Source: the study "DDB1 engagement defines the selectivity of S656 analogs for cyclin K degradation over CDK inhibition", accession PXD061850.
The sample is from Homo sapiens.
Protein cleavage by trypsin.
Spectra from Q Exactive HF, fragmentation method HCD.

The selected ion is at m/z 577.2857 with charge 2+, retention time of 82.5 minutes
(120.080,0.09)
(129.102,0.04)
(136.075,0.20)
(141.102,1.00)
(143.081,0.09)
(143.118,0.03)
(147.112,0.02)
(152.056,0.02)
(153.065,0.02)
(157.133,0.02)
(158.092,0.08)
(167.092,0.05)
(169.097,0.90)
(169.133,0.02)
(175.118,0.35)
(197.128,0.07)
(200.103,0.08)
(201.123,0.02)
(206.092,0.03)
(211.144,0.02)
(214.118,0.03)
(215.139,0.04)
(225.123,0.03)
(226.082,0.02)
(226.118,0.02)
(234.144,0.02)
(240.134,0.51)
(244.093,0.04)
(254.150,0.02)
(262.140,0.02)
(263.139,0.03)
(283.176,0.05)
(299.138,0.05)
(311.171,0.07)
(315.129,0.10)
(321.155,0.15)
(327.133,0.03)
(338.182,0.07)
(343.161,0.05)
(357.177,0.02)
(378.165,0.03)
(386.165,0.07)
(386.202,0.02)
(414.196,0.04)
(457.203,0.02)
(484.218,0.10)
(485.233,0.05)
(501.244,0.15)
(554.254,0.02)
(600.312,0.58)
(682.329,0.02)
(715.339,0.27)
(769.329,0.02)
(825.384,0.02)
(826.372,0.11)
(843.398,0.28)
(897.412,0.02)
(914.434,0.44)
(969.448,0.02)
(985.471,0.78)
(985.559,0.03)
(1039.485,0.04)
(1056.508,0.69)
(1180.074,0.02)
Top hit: PAAAQDVYYR
Conf.: 0.99
PTMs: none
Formula: C52H76N14O16
Intensity explained: 90%
Species: Homo sapiens
Measured neutral mass: 1152.557 Da
Order not fixed by the main ion series: none
Peaks accounted for: 136.075 [Imm-Y] | 141.102 [a2] | 143.081 [int(AA)] | 158.092 [y1-NH3] | 169.097 [b2] | 175.118 [y1] | 200.103 [int(AQ)] | 214.118 [int(AAA)] | 240.134 [b3] | 244.093 [int(QD)] | 263.139 [int(VY)] | 283.176 [a4] | 299.138 [int(YY-CO)] | 311.171 [b4] | 315.129 [int(AQD)] | 321.155 [y2-NH3] | 327.133 [int(YY)] | 338.182 [y2] | 343.161 [int(QDV)] | 378.165 [int(DVY)] | 386.165 [int(AAQD)] | 414.196 [int(AQDV)] | 484.218 [y3-NH3] | 501.244 [y3] | 554.254 [b6] | 600.312 [y4] | 715.339 [y5] | 825.384 [y6-H2O] | 826.372 [y6-NH3] | 843.398 [y6] | 897.412 [y7-NH3] | 914.434 [y7] | 985.471 [y8] | 1039.485 [y9-NH3] | 1056.508 [y9]